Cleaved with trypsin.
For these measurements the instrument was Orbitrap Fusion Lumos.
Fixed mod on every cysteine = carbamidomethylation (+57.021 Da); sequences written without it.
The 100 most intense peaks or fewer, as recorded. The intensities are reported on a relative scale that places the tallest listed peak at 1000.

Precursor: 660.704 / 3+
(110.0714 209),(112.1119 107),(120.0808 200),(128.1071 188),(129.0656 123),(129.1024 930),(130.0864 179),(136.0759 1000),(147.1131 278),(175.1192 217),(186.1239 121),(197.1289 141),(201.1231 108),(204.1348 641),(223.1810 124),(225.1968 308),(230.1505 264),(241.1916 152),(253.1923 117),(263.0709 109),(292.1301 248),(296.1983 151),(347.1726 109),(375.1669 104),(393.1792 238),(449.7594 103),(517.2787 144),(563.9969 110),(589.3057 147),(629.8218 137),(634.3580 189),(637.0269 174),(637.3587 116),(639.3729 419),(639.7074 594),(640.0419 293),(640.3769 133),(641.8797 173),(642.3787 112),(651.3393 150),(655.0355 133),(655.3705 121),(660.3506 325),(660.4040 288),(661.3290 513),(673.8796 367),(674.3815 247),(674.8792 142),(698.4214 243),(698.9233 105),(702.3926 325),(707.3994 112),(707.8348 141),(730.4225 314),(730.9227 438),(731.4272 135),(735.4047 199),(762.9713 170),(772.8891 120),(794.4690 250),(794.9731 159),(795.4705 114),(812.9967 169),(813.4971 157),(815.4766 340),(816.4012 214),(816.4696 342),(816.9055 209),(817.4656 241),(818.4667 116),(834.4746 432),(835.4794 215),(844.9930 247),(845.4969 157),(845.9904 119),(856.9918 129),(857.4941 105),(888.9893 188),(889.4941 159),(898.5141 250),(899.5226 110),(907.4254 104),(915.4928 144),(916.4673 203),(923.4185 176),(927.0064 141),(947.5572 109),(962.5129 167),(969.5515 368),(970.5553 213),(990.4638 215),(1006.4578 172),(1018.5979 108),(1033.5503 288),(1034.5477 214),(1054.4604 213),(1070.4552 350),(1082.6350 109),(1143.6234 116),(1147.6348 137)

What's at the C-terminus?
Lysine, K.

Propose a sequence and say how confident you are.
AGYTKLTVIAM(ox)IIRNDGK 99%

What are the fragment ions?
129.0656 (b2); 129.1024 (y1-H2O); 130.0864 (y1-NH3); 136.0759 (imm(Y)); 147.1131 (y1); 186.1239 (y2-H2O); 204.1348 (y2); 292.1301 (b3); 375.1669 (b4-H2O); 393.1792 (b4); 517.2787 (y9++); 589.3057 (y5); 634.3580 (b6); 637.0269 (y17+++); 637.3587 (y17+++ 13C); 639.3729 (precursor-CH4SO+++); 639.7074 (precursor-CH4SO+++ 13C); 640.0419 (precursor-CH4SO+++ 13C2); 640.3769 (precursor-CH4SO+++ 13C3); 641.8797 (y12-CH4SO++); 642.3787 (y12-CH4SO++ 13C); 655.0355 (precursor-NH3+++); 655.3705 (precursor-NH3+++ 13C); 673.8796 (y12++); 674.3815 (y12++ 13C); 674.8792 (y12++ 13C2); 698.4214 (y13-CH4SO++); 698.9233 (y13-CH4SO++ 13C); 702.3926 (y6); 730.4225 (y13++); 730.9227 (y13++ 13C); 731.4272 (y13++ 13C2); 735.4047 (b7); 794.4690 (y14++); 794.9731 (y14++ 13C); 795.4705 (y14++ 13C2); 812.9967 (y15-CH4SO++); 813.4971 (y15-CH4SO++ 13C); 815.4766 (y7); 816.4696 (b8-H2O); 817.4656 (b8-H2O 13C); 818.4667 (b8-H2O 13C2); 834.4746 (b8); 835.4794 (b8 13C); 844.9930 (y15++); 845.4969 (y15++ 13C); 888.9893 (b16++); 889.4941 (b16++ 13C); 898.5141 (y8-CH4SO); 899.5226 (y8-CH4SO 13C); 947.5572 (b9); 962.5129 (y8); 969.5515 (y9-CH4SO); 970.5553 (y9-CH4SO 13C); 1018.5979 (b10); 1033.5503 (y9); 1034.5477 (y9 13C); 1082.6350 (y10-CH4SO)